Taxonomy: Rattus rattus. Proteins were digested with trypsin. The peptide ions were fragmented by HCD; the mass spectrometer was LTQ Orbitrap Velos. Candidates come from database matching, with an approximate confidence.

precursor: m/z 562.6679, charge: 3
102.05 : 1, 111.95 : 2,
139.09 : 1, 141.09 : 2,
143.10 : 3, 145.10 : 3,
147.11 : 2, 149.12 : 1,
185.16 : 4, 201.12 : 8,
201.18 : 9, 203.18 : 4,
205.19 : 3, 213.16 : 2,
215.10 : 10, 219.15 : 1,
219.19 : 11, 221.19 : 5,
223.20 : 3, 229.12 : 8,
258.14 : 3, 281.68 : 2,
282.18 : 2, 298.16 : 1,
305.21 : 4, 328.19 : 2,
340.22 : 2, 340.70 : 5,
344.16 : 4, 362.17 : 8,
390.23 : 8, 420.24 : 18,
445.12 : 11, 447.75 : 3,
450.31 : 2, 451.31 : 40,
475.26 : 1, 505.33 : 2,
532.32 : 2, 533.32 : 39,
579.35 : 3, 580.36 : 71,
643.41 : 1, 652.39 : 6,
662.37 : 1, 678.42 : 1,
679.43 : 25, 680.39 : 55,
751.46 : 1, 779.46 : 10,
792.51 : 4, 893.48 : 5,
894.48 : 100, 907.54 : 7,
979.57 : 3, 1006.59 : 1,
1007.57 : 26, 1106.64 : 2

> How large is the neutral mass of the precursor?
The calculation (m/z − 1.00728) × 3 returns 1684.982 Da.

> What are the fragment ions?
894.48 (b5) | 580.36 (y2) | 680.39 (b3) | 451.31 (y1) | 533.32 (b2) | 1007.57 (b6) | 679.43 (y3) | 420.24 (b1) | 779.46 (b4) | 215.10 (internal VD) | 362.17 (internal FVD) | 201.12 (internal DL-CO) | 229.12 (internal DL) | 907.54 (y5) | 652.39 (a3) | 305.21 (intact tag) | 792.51 (y4) | 185.16 (internal LV-CO) | 979.57 (a6) | 505.33 (a2) | 328.19 (internal VDL) | 340.22 (y3^2) | 281.68 (y2-H2O^2) | 1106.64 (b7) | 213.16 (internal LV) | 475.26 (internal LFVD) | 751.46 (a4) | 102.05 (Imm-E) | 662.37 (b3-H2O)

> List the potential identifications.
{"[+304.2054]-DLFVDLVEK[+304.2054]": "99%"}

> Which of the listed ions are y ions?
y1, y2, y3, y4 and y5.